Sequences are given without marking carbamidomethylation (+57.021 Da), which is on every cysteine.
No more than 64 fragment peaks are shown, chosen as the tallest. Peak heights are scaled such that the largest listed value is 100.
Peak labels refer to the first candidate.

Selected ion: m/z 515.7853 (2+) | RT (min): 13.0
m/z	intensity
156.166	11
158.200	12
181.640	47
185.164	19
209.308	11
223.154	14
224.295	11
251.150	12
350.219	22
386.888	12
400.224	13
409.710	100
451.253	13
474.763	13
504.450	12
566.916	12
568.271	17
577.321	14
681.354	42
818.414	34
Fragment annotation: 185.164 a2, 223.154 internal HL-CO, 251.150 internal HL, 350.219 b3, 409.710 y7 2+, 568.271 y5, 681.354 y6, 818.414 y7
Potential peptides:
1. LVHLSNGYK 90%
Elemental formula: C47H75N13O13 | Monoisotopic mass: 1029.5607 Da | Precursor error: -4.5 ppm | Backbone bonds with an ion: 3 of 8 | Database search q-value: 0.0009 | Protein: Fatty acid synthase subunit beta (FAS1, P07149) | Species: Saccharomyces cerevisiae | Order not shown by the fragments: L1-V2, S5-K9

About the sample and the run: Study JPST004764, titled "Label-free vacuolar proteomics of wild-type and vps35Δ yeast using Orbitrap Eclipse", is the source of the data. This sample is of Saccharomyces cerevisiae origin. Proteolysis was carried out with trypsin. Mass spectrometer: Orbitrap Eclipse. Fragmentation method: HCD.